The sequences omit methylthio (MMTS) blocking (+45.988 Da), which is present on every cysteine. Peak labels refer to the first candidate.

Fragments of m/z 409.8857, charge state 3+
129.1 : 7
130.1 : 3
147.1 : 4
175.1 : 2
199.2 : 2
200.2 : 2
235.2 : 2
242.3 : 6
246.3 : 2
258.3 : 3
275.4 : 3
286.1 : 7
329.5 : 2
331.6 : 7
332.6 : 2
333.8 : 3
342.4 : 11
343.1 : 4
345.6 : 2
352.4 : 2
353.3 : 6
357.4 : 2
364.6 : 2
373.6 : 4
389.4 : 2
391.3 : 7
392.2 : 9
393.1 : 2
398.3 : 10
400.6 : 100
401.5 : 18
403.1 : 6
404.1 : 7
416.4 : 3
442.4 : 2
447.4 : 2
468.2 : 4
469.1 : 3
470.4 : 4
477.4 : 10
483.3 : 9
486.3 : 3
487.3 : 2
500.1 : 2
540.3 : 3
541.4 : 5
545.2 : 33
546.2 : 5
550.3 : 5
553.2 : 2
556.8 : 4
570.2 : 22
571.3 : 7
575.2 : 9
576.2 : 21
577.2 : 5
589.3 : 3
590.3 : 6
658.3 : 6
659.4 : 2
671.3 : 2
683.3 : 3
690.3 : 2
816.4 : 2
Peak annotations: 147.1: y1, 483.3: y4, 570.2: y5, 683.3: y6, 342.4: y6++, 545.2: b5, 658.3: b6, 816.4: b8, 477.4: b9++, 546.2: b5 13C, 571.3: y5 13C, 659.4: b6 13C
Best candidate: RATSELSAHQK (secure, 99%)
Modifications: none; Mass error: -1.2 ppm; Explained intensity: 26%; Cleavages seen: 6 of 10; Protein match: Proteasome subunit alpha type (BEMITA_LOCUS12030, A0A9P0F5X3); Measured neutral mass: 1226.635 Da; Order not fixed by the main ion series: R1-E5

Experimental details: In terms of species, the sample is from Bemisia tabaci. Protease for the digest: trypsin. Spectra from LTQ Orbitrap Velos. Fragments were measured at unit resolution, so match them within 0.5 m/z.